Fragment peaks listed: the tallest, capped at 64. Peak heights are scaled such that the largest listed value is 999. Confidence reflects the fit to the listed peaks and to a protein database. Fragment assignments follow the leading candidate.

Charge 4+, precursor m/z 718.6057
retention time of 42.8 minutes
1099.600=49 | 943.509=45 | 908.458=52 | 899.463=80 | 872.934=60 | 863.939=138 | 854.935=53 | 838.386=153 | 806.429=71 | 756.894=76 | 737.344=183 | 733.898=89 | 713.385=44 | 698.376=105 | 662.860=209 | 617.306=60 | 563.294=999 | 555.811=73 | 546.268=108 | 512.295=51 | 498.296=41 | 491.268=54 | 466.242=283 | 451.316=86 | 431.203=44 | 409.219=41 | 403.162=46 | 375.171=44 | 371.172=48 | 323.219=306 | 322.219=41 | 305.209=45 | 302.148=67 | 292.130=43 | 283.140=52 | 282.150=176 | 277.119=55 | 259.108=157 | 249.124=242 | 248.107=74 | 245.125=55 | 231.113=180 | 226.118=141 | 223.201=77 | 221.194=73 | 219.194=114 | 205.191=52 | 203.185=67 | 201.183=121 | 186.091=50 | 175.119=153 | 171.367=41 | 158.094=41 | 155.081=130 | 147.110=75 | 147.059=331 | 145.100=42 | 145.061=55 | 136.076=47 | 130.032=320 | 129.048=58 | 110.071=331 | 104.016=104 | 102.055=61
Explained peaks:
175.119  y1
409.219  y3
466.242  y4
563.294  y5
282.150  y5 2+
737.344  y6
838.386  y7
872.934  b14 2+
908.458  b15 2+
158.094  y1-NH3
245.125  y2-NH3
546.268  y5-NH3
756.894  b12-H2O 2+
806.429  b13-H2O 2+
863.939  b14-H2O 2+
899.463  b15-H2O 2+
145.061  internal GS
155.081  internal PG
226.118  internal PQ
231.113  internal FT-H2O
249.124  internal FT
283.140  internal PQG
292.130  internal FGS
302.148  internal PGF
102.055  imm. E
110.071  imm. H
Possible identities:
1. [iTRAQ8plex]-EFGSPQGVSLHSVDAAFTC[Propionamide]PGFSR | 40%
Neutral mass: 2870.394 Da

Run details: Organism of origin: Capra hircus. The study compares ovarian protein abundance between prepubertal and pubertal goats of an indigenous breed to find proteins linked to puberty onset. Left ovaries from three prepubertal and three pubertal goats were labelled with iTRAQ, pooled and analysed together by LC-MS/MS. Recorded for this sample: strain: Anhui white goat; material: ovary; itraq mix: prepubertal and pubertal ovaries. The enzyme used for digestion was trypsin. Recorded on Q Exactive HF.